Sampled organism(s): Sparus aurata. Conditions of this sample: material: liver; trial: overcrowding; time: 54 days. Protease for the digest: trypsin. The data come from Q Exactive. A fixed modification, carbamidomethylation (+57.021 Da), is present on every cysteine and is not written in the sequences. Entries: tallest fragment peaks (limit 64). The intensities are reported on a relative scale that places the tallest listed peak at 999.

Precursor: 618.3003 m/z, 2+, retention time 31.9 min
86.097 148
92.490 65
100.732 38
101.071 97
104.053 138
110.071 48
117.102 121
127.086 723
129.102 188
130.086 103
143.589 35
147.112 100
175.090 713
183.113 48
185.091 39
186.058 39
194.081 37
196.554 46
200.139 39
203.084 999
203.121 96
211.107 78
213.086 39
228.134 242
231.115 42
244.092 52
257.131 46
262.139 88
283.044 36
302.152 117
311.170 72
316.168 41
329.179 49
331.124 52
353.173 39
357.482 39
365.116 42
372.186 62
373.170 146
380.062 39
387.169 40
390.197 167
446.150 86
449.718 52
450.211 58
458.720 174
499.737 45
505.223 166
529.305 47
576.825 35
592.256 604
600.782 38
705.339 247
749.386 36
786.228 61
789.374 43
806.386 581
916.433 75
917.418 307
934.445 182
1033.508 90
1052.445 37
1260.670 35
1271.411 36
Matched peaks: Imm-L/I 86.10, Imm-Q 101.07, Imm-M 104.05, y1-H2O 129.10, y1-NH3 130.09, y1 147.11, a2 175.09, int. VQ-CO 200.14, b2 203.08, int. MV-CO 203.12, int. VQ 228.13, int. MV 231.12, int. DQ 244.09, y2 262.14, b3 302.15, int. VQT-H2O 311.17, int. VQT 329.18, int. SDQ 331.12, y6++ 353.17, y3-H2O 372.19, y3-NH3 373.17, y3 390.20, int. SDQD 446.15, y8-H2O++ 458.72, y4 505.22, y5 592.26, y6 705.34, y7 806.39, y8-H2O 916.43, y8-NH3 917.42, y8 934.45, y9 1033.51
Peptide matches:
#1 AMVQTISDQDK (confidence 0.99)
Modified residues: none
Elemental formula: C50H86N14O20S
Precursor mass error: -0.2 ppm
Intensity explained: 74%
Bonds covered: 9 of 10
Protein: Tetraspanin (CD81, A0A671U7Q3)
Species: Sparus aurata
Neutral mass: 1234.586 Da
Order not shown by the fragments: A1-M2